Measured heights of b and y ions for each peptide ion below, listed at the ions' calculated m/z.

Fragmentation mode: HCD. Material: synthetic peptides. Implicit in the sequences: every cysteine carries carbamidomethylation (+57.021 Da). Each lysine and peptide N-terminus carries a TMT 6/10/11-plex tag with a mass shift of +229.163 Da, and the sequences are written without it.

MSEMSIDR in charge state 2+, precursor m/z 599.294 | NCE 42
- {175.119, 100} y1
- {290.146, 5} y2
- {361.211, 12} b1
- {403.230, 3} y3
- {448.243, 8} b2
- {490.262, 3} y4
- {577.285, 29} b3
- {621.302, 11} y5
- {708.326, 17} b4
- {750.345, 2} y6
- {795.358, 17} b5
- {837.377, 6} y7
- {908.442, 1} b6
- {1023.469, 6} b7

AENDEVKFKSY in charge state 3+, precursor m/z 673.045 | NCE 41
- {301.207, 33} b1
- {430.250, 34} b2
- {544.293, 18} b3
- {565.852, 6} y5²⁺
- {615.387, 12} y6²⁺
- {622.848, 11} b7²⁺
- {626.371, 33} y3
- {659.320, 100} b4
- {679.908, 21} y7²⁺
- {696.382, 8} b8²⁺
- {773.440, 43} y4
- {788.362, 64} b5
- {794.443, 8} y9²⁺
- {858.964, 10} y10²⁺
- {887.431, 40} b6
- {1130.697, 4} y5
- {1229.766, 3} y6
- {1244.689, 5} b7

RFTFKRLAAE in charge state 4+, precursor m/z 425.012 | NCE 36
- {148.060, 100} y1
- {193.639, 44} b1²⁺
- {219.098, 37} y2
- {267.173, 6} b2²⁺
- {317.697, 15} b3²⁺
- {380.243, 28} b5³⁺
- {391.232, 2} b4²⁺
- {432.276, 13} b6³⁺
- {458.793, 13} y6²⁺
- {469.971, 7} b7³⁺
- {493.650, 13} b8³⁺
- {517.329, 7} b9³⁺
- {532.327, 24} y7²⁺
- {559.320, 4} y5
- {569.860, 6} b5²⁺
- {582.851, 24} y8²⁺
- {656.385, 22} y9²⁺

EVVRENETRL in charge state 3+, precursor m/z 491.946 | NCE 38
- {132.102, 15} y1
- {288.203, 5} y2
- {357.229, 15} b4²⁺
- {359.213, 45} b1
- {389.251, 65} y3
- {421.750, 10} b5²⁺
- {458.281, 100} b2
- {478.772, 30} b6²⁺
- {518.293, 15} y4
- {543.293, 90} b7²⁺
- {557.350, 35} b3
- {558.312, 20} y9²⁺
- {593.817, 35} b8²⁺
- {632.336, 25} y5
- {761.379, 25} y6

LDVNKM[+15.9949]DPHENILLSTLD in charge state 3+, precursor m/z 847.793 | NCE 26
- {247.129, 10} y2
- {348.177, 3} y3
- {435.209, 4} y4
- {458.281, 3} b2
- {548.293, 4} y5
- {645.860, 100} b7²⁺
- {661.377, 2} y6
- {694.386, 3} b8²⁺
- {762.916, 5} b9²⁺
- {827.437, 9} b10²⁺
- {884.459, 5} b11²⁺
- {941.001, 10} b12²⁺
- {997.543, 12} b13²⁺
- {1054.085, 7} b14²⁺
- {1097.601, 1} b15²⁺
- {1251.658, 7} y11
- {1290.713, 2} b7

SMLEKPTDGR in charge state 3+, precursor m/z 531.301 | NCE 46
- {175.119, 20} y1
- {232.140, 100} y2
- {317.202, 17} b1
- {347.167, 3} y3
- {448.243, 22} b2
- {451.766, 3} y6²⁺
- {516.288, 1} y7²⁺
- {524.317, 8} b5²⁺
- {545.268, 14} y5
- {561.327, 14} b3
- {572.830, 1} y8²⁺
- {680.881, 2} b8²⁺
- {690.369, 17} b4
- {709.392, 2} b9²⁺
- {902.526, 1} y6

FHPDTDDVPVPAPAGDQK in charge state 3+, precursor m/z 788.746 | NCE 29
- {376.276, 13} y1
- {422.740, 97} y6²⁺
- {458.258, 4} y7²⁺
- {471.730, 3} b6²⁺
- {504.334, 14} y2
- {506.785, 100} y8²⁺
- {514.298, 14} b2
- {529.243, 84} b7²⁺
- {578.777, 66} b8²⁺
- {604.845, 18} y10²⁺
- {627.304, 40} b9²⁺
- {676.383, 15} y4
- {676.838, 19} b10²⁺
- {760.883, 5} b12²⁺
- {844.473, 51} y6
- {915.510, 5} y7
- {942.452, 4} b6
- {1012.562, 84} y8
- {1057.479, 25} b7
- {1111.631, 4} y9
- {1156.547, 44} b8
- {1208.684, 20} y10
- {1352.668, 32} b10
- {1520.758, 4} b12

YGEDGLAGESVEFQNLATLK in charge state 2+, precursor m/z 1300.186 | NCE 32
- {376.276, 58} y1
- {393.234, 19} b1
- {450.255, 6} b2
- {489.360, 24} y2
- {579.298, 18} b3
- {590.407, 41} y3
- {661.445, 32} y4
- {694.325, 100} b4
- {751.346, 11} b5
- {774.529, 11} y5
- {864.430, 26} b6
- {888.572, 15} y6
- {935.467, 26} b7
- {992.489, 7} b8
- {1016.630, 8} y7
- {1121.531, 17} b9
- {1163.699, 12} y8
- {1208.563, 9} b10
- {1307.632, 9} b11
- {1391.810, 2} y10
- {1436.674, 9} b12
- {1478.842, 5} y11
- {1583.743, 2} b13
- {1664.906, 3} y13
- {1711.801, 1} b14
- {1735.943, 2} y14
- {1906.048, 2} y16

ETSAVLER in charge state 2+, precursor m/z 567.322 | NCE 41
- {175.119, 100} y1
- {304.162, 6} y2
- {359.213, 22} b1
- {417.246, 2} y3
- {460.260, 8} b2
- {516.314, 2} y4
- {547.292, 16} b3
- {587.351, 3} y5
- {618.330, 67} b4
- {674.383, 7} y6
- {717.398, 57} b5
- {775.431, 23} y7
- {830.482, 19} b6

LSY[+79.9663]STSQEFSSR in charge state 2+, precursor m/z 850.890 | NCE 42
- {175.119, 100} y1
- {262.151, 31} y2
- {343.254, 96} b1
- {349.183, 35} y3
- {430.286, 49} b2
- {496.251, 75} y4
- {625.294, 17} y5
- {673.316, 20} b3
- {753.353, 10} y6
- {760.348, 17} b4
- {840.385, 17} y7
- {861.396, 16} b5
- {941.432, 9} y8
- {948.428, 7} b6
- {1028.464, 15} y9
- {1076.486, 6} b7
- {1205.529, 7} b8
- {1271.494, 3} y10
- {1358.526, 9} y11
- {1526.661, 5} b11

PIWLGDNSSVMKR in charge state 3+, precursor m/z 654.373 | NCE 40
- {175.119, 100} y1
- {327.223, 5} b1
- {332.212, 3} y3²⁺
- {381.747, 4} y4²⁺
- {425.263, 9} y5²⁺
- {440.307, 77} b2
- {468.779, 7} y6²⁺
- {525.800, 73} y7²⁺
- {532.377, 6} y2
- {583.313, 3} y8²⁺
- {611.824, 12} y9²⁺
- {626.386, 57} b3
- {663.417, 6} y3
- {668.366, 13} y10²⁺
- {739.470, 22} b4
- {761.406, 27} y11²⁺
- {796.492, 9} b5
- {817.948, 3} y12²⁺
- {849.518, 7} y5
- {911.519, 29} b6
- {936.550, 6} y6
- {1025.562, 5} b7
- {1050.593, 15} y7
- {1112.594, 4} b8
- {1165.620, 6} y8
- {1222.641, 25} y9
- {1335.725, 10} y10
- {1521.805, 5} y11

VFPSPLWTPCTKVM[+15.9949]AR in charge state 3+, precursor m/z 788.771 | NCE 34
- {175.119, 20} y1
- {246.156, 5} y2
- {329.239, 99} b1
- {476.307, 100} b2
- {604.328, 48} y8²⁺
- {654.852, 14} y9²⁺
- {660.392, 57} b4
- {747.892, 10} y10²⁺
- {757.445, 12} b5
- {852.960, 17} y12²⁺
- {870.529, 76} b6
- {896.476, 6} y13²⁺
- {937.026, 5} b12²⁺
- {945.002, 31} y14²⁺
- {986.560, 29} b13²⁺
- {1018.537, 21} y15²⁺
- {1056.608, 10} b7
- {1157.656, 12} b8
- {1207.649, 19} y8
- {1308.697, 6} y9

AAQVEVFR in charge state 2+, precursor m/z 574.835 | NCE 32
- {175.119, 59} y1
- {301.207, 21} b1
- {322.187, 6} y2
- {372.244, 11} b2
- {421.256, 30} y3
- {500.303, 37} b3
- {550.298, 4} y4
- {599.371, 32} b4
- {649.367, 7} y5
- {728.414, 100} b5
- {777.425, 12} y6
- {827.482, 59} b6
- {848.462, 38} y7
- {974.551, 32} b7

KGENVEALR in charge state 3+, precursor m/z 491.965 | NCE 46
- {175.119, 100} y1
- {288.203, 7} y2
- {294.218, 4} b1²⁺
- {322.728, 3} b2²⁺
- {359.240, 29} y3
- {387.250, 26} b3²⁺
- {444.271, 84} b4²⁺
- {488.283, 9} y4
- {493.805, 19} b5²⁺
- {558.327, 27} b6²⁺
- {587.351, 8} y5
- {593.845, 4} b7²⁺
- {701.394, 10} y6
- {773.492, 3} b3
- {830.437, 3} y7
- {887.458, 14} y8